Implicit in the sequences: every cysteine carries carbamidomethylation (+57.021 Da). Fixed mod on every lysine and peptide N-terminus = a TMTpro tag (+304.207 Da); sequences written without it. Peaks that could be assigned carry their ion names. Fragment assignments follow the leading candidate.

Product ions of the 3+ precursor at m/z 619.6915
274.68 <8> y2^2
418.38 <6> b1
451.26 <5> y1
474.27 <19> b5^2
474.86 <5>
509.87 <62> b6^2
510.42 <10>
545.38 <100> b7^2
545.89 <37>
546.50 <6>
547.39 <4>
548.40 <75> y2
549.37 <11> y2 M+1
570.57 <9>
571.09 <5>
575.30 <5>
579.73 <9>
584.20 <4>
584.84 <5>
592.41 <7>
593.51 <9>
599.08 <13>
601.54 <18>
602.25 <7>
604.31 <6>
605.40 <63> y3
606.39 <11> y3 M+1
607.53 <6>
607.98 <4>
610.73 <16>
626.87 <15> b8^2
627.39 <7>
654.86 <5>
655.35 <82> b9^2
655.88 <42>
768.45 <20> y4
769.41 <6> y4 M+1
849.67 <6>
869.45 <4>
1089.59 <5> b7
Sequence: LPVWM[+15.9949]AAYGPK
Assignment confidence: 99%
Not ruled out: none
Molecular formula: C76[13C]14H139N15[15N]4O20S
Precursor mass error: +0.6 ppm
Intensity explained: 66%
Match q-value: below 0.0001
Residues whose order the peaks leave open: P2-M5

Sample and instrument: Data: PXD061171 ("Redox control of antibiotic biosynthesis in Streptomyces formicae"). Origin (species): Streptomyces formicae. Recorded for this sample: material: whole-cell biomass; medium: SFM agar; time: 5 days growth. Protease for the digest: trypsin. Instrument used: Orbitrap Eclipse. Fragmentation used: CID. Fragment tolerance: 0.5 m/z.